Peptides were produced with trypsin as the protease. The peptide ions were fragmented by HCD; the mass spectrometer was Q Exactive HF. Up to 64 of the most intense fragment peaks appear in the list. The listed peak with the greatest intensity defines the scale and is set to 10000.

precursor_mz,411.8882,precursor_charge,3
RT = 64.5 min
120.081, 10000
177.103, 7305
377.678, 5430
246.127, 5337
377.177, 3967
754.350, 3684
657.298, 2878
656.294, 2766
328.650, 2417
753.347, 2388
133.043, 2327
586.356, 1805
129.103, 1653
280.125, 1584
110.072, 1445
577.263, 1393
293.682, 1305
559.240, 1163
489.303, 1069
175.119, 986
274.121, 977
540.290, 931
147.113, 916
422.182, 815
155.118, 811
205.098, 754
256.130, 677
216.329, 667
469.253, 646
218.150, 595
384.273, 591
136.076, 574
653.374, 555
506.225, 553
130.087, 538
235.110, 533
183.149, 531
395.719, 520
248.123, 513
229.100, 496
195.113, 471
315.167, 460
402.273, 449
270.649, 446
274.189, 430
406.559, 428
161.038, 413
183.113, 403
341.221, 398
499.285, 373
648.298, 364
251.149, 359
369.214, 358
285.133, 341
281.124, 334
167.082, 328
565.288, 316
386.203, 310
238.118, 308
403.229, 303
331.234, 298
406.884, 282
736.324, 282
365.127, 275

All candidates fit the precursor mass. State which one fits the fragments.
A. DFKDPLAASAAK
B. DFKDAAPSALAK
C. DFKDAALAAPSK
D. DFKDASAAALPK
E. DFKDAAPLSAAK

DFKDAAPSALAK, candidate B. Matching b and y ions: 3 for A, 10 for B, 6 for C, 3 for D and 8 for E.

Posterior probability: 0.99
Labelled peaks: 120.08: F immonium, 129.10: y1-18, 130.09: y1-17, 147.11: y1, 218.15: y2, 235.11: a2, 238.12: int(APS-18), 256.13: int(APS), 293.68: y6^2, 315.17: int(KDA), 331.23: y3, 369.21: int(PSAL), 386.20: int(KDAA), 402.27: y4, 489.30: y5, 506.23: b4, 577.26: b5, 586.36: y6, 648.30: b6
Apparently also in the isolation window: GFC(cam)LPPHC(cam)SR [z=3] - 175.12: y1, 205.10: b2, 365.13: b3, 422.18: y3, 559.24: y4, 656.29: y5, 753.35: y6